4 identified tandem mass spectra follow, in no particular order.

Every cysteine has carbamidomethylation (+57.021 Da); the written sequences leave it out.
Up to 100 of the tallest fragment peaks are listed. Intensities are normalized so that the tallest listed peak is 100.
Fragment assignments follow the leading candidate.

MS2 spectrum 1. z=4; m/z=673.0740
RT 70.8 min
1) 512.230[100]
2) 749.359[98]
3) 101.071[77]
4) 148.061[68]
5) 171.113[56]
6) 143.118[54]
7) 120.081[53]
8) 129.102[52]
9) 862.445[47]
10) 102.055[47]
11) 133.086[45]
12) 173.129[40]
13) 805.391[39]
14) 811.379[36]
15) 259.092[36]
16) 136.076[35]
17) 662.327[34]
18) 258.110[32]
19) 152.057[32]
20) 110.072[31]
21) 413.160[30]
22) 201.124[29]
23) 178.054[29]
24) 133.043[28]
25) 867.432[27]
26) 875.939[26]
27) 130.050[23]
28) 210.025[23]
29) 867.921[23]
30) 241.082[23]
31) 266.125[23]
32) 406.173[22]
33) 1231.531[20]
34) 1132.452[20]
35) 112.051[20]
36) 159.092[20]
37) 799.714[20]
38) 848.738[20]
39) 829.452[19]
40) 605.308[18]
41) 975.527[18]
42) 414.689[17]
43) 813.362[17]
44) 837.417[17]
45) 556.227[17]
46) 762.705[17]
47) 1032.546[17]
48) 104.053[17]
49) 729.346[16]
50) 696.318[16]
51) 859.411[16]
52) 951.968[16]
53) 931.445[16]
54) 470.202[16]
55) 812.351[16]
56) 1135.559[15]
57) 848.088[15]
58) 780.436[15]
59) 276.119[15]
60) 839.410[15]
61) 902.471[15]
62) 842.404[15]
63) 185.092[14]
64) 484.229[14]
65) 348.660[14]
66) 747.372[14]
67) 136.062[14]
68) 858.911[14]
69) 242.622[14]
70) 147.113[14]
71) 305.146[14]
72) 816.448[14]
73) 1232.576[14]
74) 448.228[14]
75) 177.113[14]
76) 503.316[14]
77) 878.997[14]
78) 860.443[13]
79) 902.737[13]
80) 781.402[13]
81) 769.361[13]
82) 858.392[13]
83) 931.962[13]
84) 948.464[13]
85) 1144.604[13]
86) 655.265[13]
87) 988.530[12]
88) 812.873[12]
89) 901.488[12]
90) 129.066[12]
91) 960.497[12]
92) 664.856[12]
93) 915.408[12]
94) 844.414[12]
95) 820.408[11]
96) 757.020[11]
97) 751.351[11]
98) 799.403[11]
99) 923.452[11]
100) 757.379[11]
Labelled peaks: y1+ +E at 148.061, y2+ +Q at 276.119, y9+ at 1135.559, y15++ at 875.939, b2+ +AG at 129.066, b3+ +H at 266.125, b4+ +M[Oxidation] at 413.160, b5+ +V at 512.230, b6++ +P at 305.146, b7+ +S at 696.318, b7++ at 348.660, b8++ +D at 406.173, b9++ +Q at 470.202, b11++ +GD at 556.227, b21+++ at 762.705, b22+++ +Q at 805.391, b23+++ +Q at 848.088, y1-H2O+ at 130.050, y2-H2O+ at 258.110, y2-NH3+ at 259.092, y13-NH3++ at 781.402, y15-NH3++ at 867.432, y16-NH3++ at 931.445, b5-CH4SO+ at 448.228, a2+ at 101.071, Imm-E at 102.055, Imm-M at 104.053, Imm-H at 110.072
Assignment: AGHM[Oxidation]VPSDQGDMALKMMRLVTQQE
ID confidence: 99%

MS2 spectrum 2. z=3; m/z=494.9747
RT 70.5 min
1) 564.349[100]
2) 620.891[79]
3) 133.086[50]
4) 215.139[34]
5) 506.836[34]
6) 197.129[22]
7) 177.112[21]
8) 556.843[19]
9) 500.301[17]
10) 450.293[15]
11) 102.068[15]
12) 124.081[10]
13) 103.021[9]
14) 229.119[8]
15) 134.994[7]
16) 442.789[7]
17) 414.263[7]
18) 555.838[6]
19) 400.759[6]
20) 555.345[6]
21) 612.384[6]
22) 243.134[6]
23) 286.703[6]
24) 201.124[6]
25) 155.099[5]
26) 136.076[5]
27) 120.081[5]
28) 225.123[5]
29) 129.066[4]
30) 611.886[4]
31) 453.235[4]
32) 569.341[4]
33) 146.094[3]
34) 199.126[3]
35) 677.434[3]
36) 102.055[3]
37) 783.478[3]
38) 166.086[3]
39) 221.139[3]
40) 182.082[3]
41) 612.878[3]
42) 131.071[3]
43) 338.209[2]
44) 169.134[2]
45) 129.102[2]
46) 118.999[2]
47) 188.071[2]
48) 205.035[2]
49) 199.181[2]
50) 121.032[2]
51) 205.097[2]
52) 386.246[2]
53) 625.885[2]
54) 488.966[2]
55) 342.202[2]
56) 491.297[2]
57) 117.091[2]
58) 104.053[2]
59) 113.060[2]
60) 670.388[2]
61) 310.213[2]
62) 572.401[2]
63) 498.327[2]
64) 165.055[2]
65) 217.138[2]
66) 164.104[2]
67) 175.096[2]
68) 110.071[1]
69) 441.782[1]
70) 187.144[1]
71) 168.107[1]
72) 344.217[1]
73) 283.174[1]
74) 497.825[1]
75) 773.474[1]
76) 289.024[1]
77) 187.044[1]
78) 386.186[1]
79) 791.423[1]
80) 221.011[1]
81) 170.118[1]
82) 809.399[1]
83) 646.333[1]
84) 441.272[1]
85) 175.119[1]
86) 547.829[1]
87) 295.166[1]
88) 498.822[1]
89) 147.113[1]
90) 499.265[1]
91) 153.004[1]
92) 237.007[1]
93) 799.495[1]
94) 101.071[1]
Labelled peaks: y1+ +K at 147.113, y4+ +RIR at 572.401, y4++ at 286.703, y5++ +D at 344.217, y6++ +L at 400.759, y7++ +V at 450.293, y8++ +L at 506.836, y9++ +D at 564.349, y10++ +I at 620.891, y10+++ at 414.263, y11++ +I at 677.434, b2+ +EI at 243.134, y1-H2O+ at 129.102, y6-NH3+ at 783.478, y7-NH3++ at 441.782, y8-H2O++ at 497.825, y8-NH3++ at 498.327, y9-H2O++ at 555.345, y9-NH3++ at 555.838, y10-H2O++ at 611.886, b2-H2O+ at 225.123, b3-H2O+ at 338.209, b4-H2O+ at 453.235, a1+ at 102.055, a2+ at 215.139, parent-H2O+++ at 488.966, ID-CO internal at 201.124, ID internal at 229.119, IID internal at 342.202, IDLV internal at 441.272, y10-H2O++ iso1 at 612.384
Assignment: EIIDLVLDRIRK
ID confidence: 99%

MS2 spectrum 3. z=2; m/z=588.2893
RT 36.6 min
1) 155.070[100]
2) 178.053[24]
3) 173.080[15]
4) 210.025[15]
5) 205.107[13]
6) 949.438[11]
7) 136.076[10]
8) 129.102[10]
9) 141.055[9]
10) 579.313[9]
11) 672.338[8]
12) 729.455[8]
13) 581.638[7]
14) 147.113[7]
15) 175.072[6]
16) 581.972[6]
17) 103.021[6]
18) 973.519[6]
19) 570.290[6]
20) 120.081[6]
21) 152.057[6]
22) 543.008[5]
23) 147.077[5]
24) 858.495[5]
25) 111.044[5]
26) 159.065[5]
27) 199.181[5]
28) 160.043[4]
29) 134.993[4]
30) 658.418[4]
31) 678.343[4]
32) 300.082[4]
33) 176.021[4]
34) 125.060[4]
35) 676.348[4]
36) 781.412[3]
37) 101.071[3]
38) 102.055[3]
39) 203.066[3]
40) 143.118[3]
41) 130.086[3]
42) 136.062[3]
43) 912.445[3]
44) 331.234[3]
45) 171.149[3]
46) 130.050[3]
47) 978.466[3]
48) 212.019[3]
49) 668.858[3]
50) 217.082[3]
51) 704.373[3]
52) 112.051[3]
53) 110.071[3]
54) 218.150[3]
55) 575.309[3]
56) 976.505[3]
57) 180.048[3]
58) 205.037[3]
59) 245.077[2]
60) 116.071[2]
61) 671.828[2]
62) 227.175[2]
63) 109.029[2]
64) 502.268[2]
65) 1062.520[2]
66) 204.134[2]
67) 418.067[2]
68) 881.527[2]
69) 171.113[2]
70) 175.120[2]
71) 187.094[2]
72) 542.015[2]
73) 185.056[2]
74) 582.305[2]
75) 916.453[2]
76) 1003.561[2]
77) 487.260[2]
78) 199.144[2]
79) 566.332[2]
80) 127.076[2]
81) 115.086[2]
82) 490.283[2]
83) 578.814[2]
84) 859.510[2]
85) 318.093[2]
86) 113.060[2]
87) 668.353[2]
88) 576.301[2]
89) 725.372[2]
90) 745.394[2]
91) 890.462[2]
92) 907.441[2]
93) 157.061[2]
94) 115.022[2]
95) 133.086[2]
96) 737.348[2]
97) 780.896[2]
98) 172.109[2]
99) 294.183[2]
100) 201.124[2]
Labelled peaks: y1+ +K at 147.113, y2+ +A at 218.150, y3+ +L at 331.234, y6+ +DLV at 658.418, y7+ +A at 729.455, y8+ +E at 858.495, y9+ +D at 973.519, y9++ at 487.260, b2+ +DS at 203.066, b3+ +D at 318.093, y1-H2O+ at 129.102, y1-NH3+ at 130.086, y2-NH3+ at 201.124, b2-H2O+ at 185.056, b3-H2O+ at 300.082, a2+ at 175.072, Imm-E at 102.055
Assignment: DSDEADLVLAK
ID confidence: 90%

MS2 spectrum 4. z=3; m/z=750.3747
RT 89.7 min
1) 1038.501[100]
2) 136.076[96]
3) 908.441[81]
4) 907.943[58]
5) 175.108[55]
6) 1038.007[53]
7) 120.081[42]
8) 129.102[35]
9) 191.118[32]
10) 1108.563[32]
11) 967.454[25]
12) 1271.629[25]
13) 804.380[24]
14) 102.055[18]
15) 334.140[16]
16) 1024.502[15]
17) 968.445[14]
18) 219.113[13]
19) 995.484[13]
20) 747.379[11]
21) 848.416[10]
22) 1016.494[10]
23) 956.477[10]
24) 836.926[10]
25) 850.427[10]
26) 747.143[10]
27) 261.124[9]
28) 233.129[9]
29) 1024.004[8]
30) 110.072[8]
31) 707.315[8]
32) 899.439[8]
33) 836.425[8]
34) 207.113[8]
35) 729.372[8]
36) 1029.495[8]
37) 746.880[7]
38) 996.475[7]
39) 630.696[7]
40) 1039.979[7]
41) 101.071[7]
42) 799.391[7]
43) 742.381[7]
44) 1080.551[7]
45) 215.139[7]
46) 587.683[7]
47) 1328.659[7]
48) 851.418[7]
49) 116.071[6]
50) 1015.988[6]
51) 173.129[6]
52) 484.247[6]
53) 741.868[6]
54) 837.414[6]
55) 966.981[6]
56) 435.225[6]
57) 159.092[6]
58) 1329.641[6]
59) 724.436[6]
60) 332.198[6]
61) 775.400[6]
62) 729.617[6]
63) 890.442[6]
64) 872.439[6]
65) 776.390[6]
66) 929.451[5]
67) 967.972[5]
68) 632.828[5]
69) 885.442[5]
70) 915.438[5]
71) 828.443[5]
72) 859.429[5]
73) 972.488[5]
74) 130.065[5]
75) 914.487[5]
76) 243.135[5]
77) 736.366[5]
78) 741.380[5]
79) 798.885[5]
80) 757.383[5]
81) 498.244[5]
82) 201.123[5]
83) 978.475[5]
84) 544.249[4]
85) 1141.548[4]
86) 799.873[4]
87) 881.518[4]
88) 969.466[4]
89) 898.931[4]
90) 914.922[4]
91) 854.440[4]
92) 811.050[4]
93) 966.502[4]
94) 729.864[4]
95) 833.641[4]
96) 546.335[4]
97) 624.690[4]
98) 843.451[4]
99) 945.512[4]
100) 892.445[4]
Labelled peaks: y2+ +VG at 175.108, y4+ +PY at 435.225, y9+ at 978.475, y10+ +Y at 1141.548, y14++ at 836.425, y17++ +DMI at 1015.988, b2+ +AF at 219.113, b3+ +D at 334.140, b7+ at 848.416, b8+ +F at 995.484, b8++ at 498.244, b9+ +I at 1108.563, b10+ +Y at 1271.629, b11+ +G at 1328.659, b13++ +KG at 757.383, b14++ +W at 850.427, b15++ +D at 907.943, b16++ +P at 956.477, b17++ +Y at 1038.007, b15-H2O++ at 898.931, b15-NH3++ at 899.439, b17-NH3++ at 1029.495, a2+ at 191.118, PY-CO internal at 233.129, PY internal at 261.124, Imm-F at 120.081, Imm-Y at 136.076, Imm-W at 159.092, y14++ iso1 at 836.926, b15++ iso1 at 908.441, y17++ iso1 at 1016.494, b17++ iso1 at 1038.501
Assignment: AFDMINRFIYGKGWDPYVG
ID confidence: 99%

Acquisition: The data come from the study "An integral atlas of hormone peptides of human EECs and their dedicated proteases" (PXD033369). Sample source (organism): Homo sapiens. Protease: trypsin. Acquisition instrument: Orbitrap Exploris 480.